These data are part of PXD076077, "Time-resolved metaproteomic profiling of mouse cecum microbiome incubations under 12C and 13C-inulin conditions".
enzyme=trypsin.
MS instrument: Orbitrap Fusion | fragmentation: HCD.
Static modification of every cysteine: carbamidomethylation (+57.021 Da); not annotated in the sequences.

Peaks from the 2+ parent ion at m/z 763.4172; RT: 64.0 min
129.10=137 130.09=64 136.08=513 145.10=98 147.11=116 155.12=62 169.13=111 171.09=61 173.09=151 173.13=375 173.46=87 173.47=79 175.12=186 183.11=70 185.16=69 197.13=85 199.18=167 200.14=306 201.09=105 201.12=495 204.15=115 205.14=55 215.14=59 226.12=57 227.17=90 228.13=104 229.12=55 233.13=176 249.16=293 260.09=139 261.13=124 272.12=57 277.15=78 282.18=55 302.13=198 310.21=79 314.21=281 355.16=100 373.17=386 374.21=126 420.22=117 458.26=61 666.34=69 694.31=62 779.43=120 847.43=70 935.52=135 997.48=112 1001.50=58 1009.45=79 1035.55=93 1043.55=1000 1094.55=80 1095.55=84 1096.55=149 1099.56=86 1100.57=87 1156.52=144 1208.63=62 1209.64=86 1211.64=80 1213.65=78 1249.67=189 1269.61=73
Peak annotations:
y1 +K 147.11
y6 666.34
y7 +L 779.43
y9 +GV 935.52
y13 1249.67
b2 +IY 277.15
y1-H2O 129.10
y1-NH3 130.09
a2 249.16
imm Y 136.08
Possible identities:
1) IYSGGLGVLAGDYIK, speculative, 30%
2) IYSGGLGVLAGDYLK, speculative, 30%
3) LYSGGLGVLAGDYLK, speculative, 30%
Observed mass: 1524.820 Da